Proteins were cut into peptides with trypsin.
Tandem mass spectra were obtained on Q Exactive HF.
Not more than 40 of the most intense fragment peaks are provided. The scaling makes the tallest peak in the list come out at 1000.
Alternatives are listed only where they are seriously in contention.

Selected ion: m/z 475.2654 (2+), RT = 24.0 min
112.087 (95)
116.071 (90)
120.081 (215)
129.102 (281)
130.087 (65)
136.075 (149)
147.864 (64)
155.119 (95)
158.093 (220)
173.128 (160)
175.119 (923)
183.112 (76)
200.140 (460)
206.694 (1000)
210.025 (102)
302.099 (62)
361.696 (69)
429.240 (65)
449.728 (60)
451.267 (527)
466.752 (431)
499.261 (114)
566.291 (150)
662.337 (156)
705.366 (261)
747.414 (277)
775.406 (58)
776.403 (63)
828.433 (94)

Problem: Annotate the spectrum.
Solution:
175.119 y1
451.267 y3
200.140 a2
466.752 p-NH3++
747.414 a6
705.366 y5-NH3
158.093 y1-NH3
662.337 b5
566.291 y4
136.075 immonium Y
499.261 b4
112.087 immonium R-NH3
361.696 y5++
775.406 b6

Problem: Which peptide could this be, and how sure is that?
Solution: NIRDYLR
Estimated probability: 99%